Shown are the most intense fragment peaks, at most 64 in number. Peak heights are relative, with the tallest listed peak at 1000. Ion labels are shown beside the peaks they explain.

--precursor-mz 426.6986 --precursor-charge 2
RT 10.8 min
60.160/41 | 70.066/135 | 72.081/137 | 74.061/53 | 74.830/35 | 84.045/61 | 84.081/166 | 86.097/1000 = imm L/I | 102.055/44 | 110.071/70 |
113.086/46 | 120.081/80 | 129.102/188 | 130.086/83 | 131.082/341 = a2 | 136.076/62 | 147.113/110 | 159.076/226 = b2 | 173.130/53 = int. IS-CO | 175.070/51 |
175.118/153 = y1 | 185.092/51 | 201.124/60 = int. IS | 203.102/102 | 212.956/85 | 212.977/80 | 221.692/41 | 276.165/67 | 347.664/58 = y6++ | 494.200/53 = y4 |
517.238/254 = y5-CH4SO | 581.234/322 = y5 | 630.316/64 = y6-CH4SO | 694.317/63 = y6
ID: SAISM(+15.99)GDR
ID confidence: highly likely, 95%
Modified residues: oxidation on M5
Error: +2.3 ppm
Explained intensity: 60%
Bonds covered: 4 of 7
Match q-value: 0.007

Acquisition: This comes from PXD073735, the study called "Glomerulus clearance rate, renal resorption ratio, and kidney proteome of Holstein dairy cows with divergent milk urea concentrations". Taxon: Bos taurus. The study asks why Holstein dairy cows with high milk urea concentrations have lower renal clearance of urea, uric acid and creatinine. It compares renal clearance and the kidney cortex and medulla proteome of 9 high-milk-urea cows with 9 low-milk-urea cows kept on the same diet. Cleaved with trypsin. Spectra were acquired on Q Exactive HF.